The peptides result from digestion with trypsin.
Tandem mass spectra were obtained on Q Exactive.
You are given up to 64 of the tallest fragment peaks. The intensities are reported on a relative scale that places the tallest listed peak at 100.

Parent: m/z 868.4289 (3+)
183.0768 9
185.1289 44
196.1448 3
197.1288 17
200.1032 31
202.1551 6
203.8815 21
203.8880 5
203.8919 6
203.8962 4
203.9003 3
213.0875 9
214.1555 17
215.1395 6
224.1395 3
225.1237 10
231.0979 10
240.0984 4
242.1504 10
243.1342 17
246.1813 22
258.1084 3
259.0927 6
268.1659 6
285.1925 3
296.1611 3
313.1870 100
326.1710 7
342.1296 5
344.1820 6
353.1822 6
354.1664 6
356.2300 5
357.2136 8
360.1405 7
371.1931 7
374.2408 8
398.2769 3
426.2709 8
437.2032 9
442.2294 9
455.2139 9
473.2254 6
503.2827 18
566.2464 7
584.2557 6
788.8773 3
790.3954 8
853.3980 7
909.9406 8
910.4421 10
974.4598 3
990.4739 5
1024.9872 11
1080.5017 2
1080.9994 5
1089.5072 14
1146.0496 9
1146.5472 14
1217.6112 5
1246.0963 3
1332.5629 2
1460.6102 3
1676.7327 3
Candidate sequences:
* IAQLETELEETEARAESAEEQVK, 99%
Modified residues: none
Chemical formula: C108H179N29O45
Cleavages seen: 14 of 22
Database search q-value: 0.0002
Precursor neutral mass: 2602.265 Da
Fragment ions:
- 313.1870: b3
- 185.1289: b2
- 200.1032: internal AQ
- 246.1813: y2
- 503.2827: y4
- 214.1555: internal QL-CO
- 243.1342: internal LE
- 1089.5072: y19 2+
- 1146.5472: y20 2+ isotope
- 1024.9872: y18 2+
- 231.0979: internal ET
- 242.1504: internal QL
- 910.4421: y16 2+ isotope
- 225.1237: internal LE-H2O
- 213.0875: internal ET-H2O
- 1146.0496: y20 2+
- 442.2294: internal AQLE
- 357.2136: y3-NH3
- 374.2408: y3
- 426.2709: b4
- 790.3954: y7
- 909.9406: y16 2+
- 853.3980: y15 2+
- 371.1931: internal QLE
- 360.1405: internal ETE
- 326.1710: internal LET-H2O
- 353.1822: internal QLE-H2O
- 344.1820: internal LET
- 215.1395: internal LE-CO
- 473.2254: internal LETE
- 259.0927: internal EE
- 1217.6112: y11
- 342.1296: internal ETE-H2O
- 990.4739: y9
- 356.2300: y3-H2O
- 1080.9994: y19-NH3 2+
- 240.0984: internal EQ-H2O
- 974.4598: y17 2+
- 296.1611: b3-NH3
- 285.1925: a3
- 788.8773: y14 2+
- 258.1084: internal EQ
- 398.2769: a4
- 1080.5017: y19-H2O 2+